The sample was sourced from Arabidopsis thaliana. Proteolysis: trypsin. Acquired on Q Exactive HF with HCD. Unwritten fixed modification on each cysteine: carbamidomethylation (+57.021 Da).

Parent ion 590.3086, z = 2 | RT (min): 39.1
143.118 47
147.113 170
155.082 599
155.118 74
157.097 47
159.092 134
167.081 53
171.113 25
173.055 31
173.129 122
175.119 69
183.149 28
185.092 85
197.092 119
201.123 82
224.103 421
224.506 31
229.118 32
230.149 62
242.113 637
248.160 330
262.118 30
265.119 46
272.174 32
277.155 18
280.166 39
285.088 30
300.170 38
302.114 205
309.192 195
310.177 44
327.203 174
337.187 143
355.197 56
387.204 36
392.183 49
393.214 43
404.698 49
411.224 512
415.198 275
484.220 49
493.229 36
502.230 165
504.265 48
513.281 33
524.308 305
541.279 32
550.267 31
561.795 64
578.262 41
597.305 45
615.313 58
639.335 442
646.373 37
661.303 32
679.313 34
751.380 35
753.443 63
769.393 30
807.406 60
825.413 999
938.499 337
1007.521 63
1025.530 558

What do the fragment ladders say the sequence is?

The neutral mass is 1178.603 Da for the 2+ precursor at m/z 590.3086.

y ions read from the C-terminal end; the starting point is water plus a proton (19.018):
y1 147.113: +128.095 = K
y2 248.160: +101.047 = T
y3 411.224: +163.064 = Y
y4 524.308: +113.084 = L/I
y5 639.335: +115.027 = D
y6 825.413: +186.078 = W
y7 938.499: +113.086 = L/I
y8 1025.530: +87.031 = S
What remains between the final y ion and the whole peptide (MH+)? 154.08 = maybe G + P; order not shown

With a proton (1.007) as the starting point, the b ladder from the N-terminus reads:
b2 155.082: +154.075 = maybe G + P; order not shown
b3 242.113: +87.031 = S
b4 355.197: +113.084 = L/I
b5 541.279: +186.082 = W
b7 769.393: +228.114 = maybe D + L/I, or E + V; order not shown
Last b ion to whole peptide (MH+, less water): 392.21 = a gap, left open

From these steps alone: {154.075}SLWDLYTK. Each L may be isoleucine.

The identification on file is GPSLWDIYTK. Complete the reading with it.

Gap 154.075 -> GP (154.074)
Total: 1178.597 Da calculated, 1178.603 Da from the precursor.

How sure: 99%
Matched peaks: y1 147.113 | y2 248.160 | y3 411.224 | y4 524.308 | y5 639.335 | y6 825.413 | y7 938.499 | y8 1025.530 | y9^2 561.795 | b2 155.082 | b3 242.113 | b4 355.197 | b5 541.279 | b7 769.393 | y2-18 230.149 | y3-18 393.214 | y6-18 807.406 | y6-17^2 404.698 | y8-18 1007.521 | y8-18^2 504.265 | b3-18 224.103 | b4-18 337.187 | b7-18 751.380 | a4 327.203 | a5 513.281 | int. PS-28 157.097 | int. PS-18 167.081 | int. SL-28 173.129 | int. PS 185.092 | int. SL 201.123 | int. DI 229.118 | int. YT 265.119 | int. LW-28 272.174 | int. IY 277.155 | int. LW 300.170 | int. WD 302.114 | int. SLW 387.204 | int. DIY 392.183 | int. LWD 415.198 | int. DIYT 493.229 | int. SLWD 502.230 | int. WDIY 578.262 | imm(W) 159.092